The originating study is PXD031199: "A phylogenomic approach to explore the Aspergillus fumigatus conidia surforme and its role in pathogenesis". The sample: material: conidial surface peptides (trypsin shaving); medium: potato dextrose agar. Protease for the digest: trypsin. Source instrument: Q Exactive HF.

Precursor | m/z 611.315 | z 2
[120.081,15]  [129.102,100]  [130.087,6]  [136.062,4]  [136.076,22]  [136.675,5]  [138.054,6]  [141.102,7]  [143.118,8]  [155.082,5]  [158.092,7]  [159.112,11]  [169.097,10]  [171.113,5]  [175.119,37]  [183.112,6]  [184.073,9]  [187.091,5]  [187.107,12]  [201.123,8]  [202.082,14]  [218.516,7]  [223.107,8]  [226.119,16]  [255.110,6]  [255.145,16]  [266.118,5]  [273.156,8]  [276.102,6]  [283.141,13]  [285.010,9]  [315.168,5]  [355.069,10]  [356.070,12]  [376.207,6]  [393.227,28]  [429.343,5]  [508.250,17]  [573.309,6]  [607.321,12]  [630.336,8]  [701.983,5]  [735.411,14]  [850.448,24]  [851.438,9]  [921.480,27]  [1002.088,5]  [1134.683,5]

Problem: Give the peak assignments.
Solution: 175.119 [y1] | 393.227 [y3] | 921.480 [y8] | 850.448 [y7] | 508.250 [y4] | 120.081 [imm F] | 202.082 [b3] | 735.411 [y6] | 283.141 [b4-H2O] | 607.321 [y5] | 184.073 [b3-H2O] | 158.092 [y1-NH3] | 315.168 [internal ADK]

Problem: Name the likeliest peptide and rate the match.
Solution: GGSVADKVDFAR (confidence 0.99)

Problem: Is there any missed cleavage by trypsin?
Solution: 1 skipped, after K7.

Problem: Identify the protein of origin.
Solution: Large ribosomal subunit protein uL3 (rpl3, Q8NKF4, Aspergillus fumigatus), residues 186 to 197; it is shared, with other genes numbering 11.

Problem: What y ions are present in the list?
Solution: y1, y3, y4, y5, y6, y7 and y8.